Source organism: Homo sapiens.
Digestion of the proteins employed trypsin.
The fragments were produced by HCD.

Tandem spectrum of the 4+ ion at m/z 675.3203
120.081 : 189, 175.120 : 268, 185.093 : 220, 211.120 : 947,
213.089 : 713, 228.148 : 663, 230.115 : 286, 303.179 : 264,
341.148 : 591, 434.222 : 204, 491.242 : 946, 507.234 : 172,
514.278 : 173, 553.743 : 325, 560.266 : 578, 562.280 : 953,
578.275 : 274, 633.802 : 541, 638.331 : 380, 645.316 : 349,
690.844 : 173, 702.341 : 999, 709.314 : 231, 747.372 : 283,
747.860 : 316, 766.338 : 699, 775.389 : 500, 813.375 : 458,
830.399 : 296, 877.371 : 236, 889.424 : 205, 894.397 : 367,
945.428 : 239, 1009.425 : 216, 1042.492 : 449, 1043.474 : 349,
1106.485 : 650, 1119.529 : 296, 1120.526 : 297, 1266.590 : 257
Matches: {"ARPPSEHNTEFLNVPDQGM(ox)AGMQR": "90%", "ARPPSEHNTEFLNVPDQGMAGM(ox)QR": "5%"}
Mods: oxidation on M19; Intensity explained: 84%; Cleavages seen: 17 of 23; From protein: Unconventional myosin-If (MYO1F, O00160); Residues: 997-1020; Precursor neutral mass: 2697.252 Da; Residues the ladder does not order: A1-R2, P3-E6, T9-E10, L12-N13
Peak assignments (top candidate):
| m/z | ion |
|---|---|
| 175.120 | y1 +R |
| 303.179 | y2 +Q |
| 434.222 | y3 +M |
| 491.242 | y4 +G |
| 562.280 | y5 +A |
| 709.314 | y6 +M(ox) |
| 766.338 | y7 +G |
| 894.397 | y8 +Q |
| 1009.425 | y9 +D |
| 1106.485 | y10 +P |
| 553.743 | y10^2 |
| 228.148 | b2 +AR |
| 638.331 | b6 |
| 775.389 | b7 +H |
| 889.424 | b8 +N |
| 1119.529 | b10 +TE |
| 560.266 | b10^2 |
| 1266.590 | b11 +F |
| 633.802 | b11^2 |
| 747.372 | b13^2 +LN |
| 645.316 | y6-64 |
| 702.341 | y7-64 |
| 830.399 | y8-64 |
| 877.371 | y8-17 |
| 945.428 | y9-64 |
| 211.120 | b2-17 |
| 185.093 | internal PS |
| 213.089 | internal PD |
| 341.148 | internal PDQ |
| 120.081 | imm. F |
| 1120.526 | b10 iso1 |